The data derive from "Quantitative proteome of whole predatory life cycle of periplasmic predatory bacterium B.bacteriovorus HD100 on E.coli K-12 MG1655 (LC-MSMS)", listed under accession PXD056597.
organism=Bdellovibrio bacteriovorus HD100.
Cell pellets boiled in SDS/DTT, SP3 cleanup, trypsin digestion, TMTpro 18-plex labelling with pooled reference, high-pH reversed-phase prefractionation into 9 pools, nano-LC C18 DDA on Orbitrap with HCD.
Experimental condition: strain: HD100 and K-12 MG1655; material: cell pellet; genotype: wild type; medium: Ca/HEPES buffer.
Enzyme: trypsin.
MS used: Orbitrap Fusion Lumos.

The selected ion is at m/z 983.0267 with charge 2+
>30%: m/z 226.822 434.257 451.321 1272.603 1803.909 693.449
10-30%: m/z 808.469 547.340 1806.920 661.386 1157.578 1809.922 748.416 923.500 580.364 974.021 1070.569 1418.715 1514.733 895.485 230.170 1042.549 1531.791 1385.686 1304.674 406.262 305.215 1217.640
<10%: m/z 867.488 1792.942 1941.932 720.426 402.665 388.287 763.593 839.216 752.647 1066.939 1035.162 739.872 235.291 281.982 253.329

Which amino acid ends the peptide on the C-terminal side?
Lysine [K].

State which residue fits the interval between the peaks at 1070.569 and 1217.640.
Gap 147.071: phenylalanine (F), residue mass 147.068.

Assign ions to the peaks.
m/z 451.32: y1 +K[TMTpro]
m/z 580.36: y2 +E
m/z 693.45: y3 +L
m/z 808.47: y4 +D
m/z 923.50: y5 +D
m/z 1070.57: y6 +F
m/z 1217.64: y7 +F
m/z 1304.67: y8 +S
m/z 1418.72: y9 +N
m/z 1531.79: y10 +I
m/z 434.26: b1 +[TMTpro]-E
m/z 547.34: b2 +I
m/z 661.39: b3 +N
m/z 748.42: b4 +S
m/z 895.49: b5 +F
m/z 1042.55: b6 +F
m/z 1157.58: b7 +D
m/z 1272.60: b8 +D
m/z 1385.69: b9 +L
m/z 1514.73: b10 +E
m/z 406.26: a1
m/z 720.43: a4
m/z 867.49: a5
m/z 974.02: precursor-H2O^2
m/z 305.22: cleaved tag

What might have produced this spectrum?
[TMTpro]-EINSFFDDLEK[TMTpro], high

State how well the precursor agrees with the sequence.
The calculated value is m/z 983.0267, and the resulting error is 0.0 ppm.

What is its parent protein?
Uncharacterized protein (Bd2680, Q6MJT8), residues 1363 to 1373.

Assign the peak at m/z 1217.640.
The identity of the m/z 1217.640 peak is y7: the last 7 residues (FFDDLEK), charge 1+.